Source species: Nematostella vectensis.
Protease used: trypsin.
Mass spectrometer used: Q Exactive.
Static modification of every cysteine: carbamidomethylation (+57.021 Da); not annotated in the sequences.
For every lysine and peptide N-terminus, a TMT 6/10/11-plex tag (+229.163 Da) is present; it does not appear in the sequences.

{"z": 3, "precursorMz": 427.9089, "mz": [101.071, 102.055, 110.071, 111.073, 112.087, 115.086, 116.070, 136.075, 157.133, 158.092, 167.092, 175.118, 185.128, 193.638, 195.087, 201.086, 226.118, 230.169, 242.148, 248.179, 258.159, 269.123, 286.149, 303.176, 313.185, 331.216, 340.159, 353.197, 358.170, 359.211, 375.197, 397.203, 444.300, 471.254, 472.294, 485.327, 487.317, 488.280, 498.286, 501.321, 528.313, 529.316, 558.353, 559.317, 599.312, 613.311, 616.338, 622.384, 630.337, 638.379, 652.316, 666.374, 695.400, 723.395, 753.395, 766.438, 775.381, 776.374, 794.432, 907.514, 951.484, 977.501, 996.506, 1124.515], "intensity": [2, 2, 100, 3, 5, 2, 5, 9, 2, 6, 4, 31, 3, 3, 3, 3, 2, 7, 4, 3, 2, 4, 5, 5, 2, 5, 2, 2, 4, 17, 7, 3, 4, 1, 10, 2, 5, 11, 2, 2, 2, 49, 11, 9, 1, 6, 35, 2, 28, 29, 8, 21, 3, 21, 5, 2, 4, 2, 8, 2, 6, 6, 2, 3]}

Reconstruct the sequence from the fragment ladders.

Precursor: m/z 427.9089; charge: 3+; neutral mass: 1280.705 Da.

From a start of water plus a proton (19.018), the y ions read from the C-terminal end:
y1 175.118: +156.100 = R
y3 375.197: +200.079 = possibly A + E
y4 488.280: +113.083 = L/I
y5 559.317: +71.037 = A
y6 616.338: +57.021 = G
y7 753.395: +137.057 = H
Between the last y ion and the whole peptide (MH+): 528.32 = possibly L/I + W, after taking off the terminal +229.16

b fragments, read from the N-terminus, starting with one proton (1.007):
b1 359.211: +358.204 = E with the terminal +229.16
b2 472.294: +113.083 = L/I
b3 529.316: +57.022 = G
b4 666.374: +137.058 = H
b5 723.395: +57.021 = G
b6 794.432: +71.037 = A
b7 907.514: +113.082 = L/I
Remaining mass between the last b ion and MH+ - H2O: 356.19 = residues left unassigned

These steps get as far as ELGHGAL[200.079 Da]R, leaving the gaps open. L = Leu or Ile.

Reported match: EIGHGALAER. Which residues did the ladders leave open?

AE accounts for the 200.079 gap (calc. 200.080).
Total: 1280.704 Da calculated, 1280.705 Da from the precursor.

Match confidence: 99%
Ions assigned: y1 +R (175.118) | y3 +AE (375.197) | y4 +L (488.280) | y5 +A (559.317) | y6 +G (616.338) | y7 +H (753.395) | b1 +E (359.211) | b2 +I (472.294) | b3 +G (529.316) | b4 +H (666.374) | b5 +G (723.395) | b6 +A (794.432) | b7 +L (907.514) | y1-NH3 (158.092) | y2-H2O (286.149) | y3-NH3 (358.170) | y4-NH3 (471.254) | y6-NH3 (599.312) | y8-NH3++ (397.203) | b5-H2O++ (353.197) | a1 (331.216) | a2 (444.300) | a3 (501.321) | a4 (638.379) | a5 (695.400) | a6 (766.438) | int. AL-CO (157.133) | int. GH-CO (167.092) | int. AL (185.128) | int. GH (195.087) | int. AE (201.086) | int. GAL (242.148) | int. GALA (313.185) | Imm-E (102.055) | Imm-H (110.071) | Imm-R-NH3 (112.087) | intact tag (230.169) | Imm-H 13C (111.073)